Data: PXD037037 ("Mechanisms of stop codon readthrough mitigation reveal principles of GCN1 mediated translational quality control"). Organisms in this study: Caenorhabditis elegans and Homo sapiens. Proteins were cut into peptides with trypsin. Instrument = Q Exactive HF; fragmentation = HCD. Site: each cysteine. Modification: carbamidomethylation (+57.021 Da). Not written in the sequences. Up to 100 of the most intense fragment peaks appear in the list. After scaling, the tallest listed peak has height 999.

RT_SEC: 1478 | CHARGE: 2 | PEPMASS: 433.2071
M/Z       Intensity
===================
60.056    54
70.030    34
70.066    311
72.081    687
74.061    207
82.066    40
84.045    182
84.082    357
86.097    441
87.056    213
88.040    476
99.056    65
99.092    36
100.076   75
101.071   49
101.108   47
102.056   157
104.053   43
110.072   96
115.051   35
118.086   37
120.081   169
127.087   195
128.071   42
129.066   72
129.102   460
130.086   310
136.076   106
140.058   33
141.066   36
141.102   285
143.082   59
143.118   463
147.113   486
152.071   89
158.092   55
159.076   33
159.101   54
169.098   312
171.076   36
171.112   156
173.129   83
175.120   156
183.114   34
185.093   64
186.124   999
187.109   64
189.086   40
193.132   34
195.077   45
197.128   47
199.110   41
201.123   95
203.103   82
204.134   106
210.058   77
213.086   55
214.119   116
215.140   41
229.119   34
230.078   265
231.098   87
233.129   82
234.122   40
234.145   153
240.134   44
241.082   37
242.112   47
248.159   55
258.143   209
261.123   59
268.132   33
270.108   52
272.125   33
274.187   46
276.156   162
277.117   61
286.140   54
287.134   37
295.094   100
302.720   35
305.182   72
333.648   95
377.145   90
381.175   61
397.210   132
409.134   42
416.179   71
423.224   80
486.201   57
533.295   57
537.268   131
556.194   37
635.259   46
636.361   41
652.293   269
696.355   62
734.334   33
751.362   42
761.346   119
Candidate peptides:
1) NVDNFEK [almost certain, 99%]
Mods: none; Calculated mass: 864.3977 Da; Mass error: +2.2 ppm; Matched intensity: 45%; Cleavages seen: 6 of 6; Protein's organism: Caenorhabditis elegans; Precursor neutral mass: 864.400 Da; Order not shown by the fragments: none
Fragment ions: 186.124 is a2, 72.081 is V immonium, 147.113 is y1, 88.040 is D immonium, 129.102 is y1-18, 84.082 is K-17 immonium, 130.086 is y1-17, 652.293 is y5, 87.056 is a1, 258.143 is y2-18, 84.045 is E-18 immonium, 120.081 is F immonium, 276.156 is y2, 102.056 is E immonium, 537.268 is y4, 214.119 is b2, 377.145 is int DNF, 423.224 is y3, 101.108 is K immonium, 751.362 is y6, 734.334 is y6-17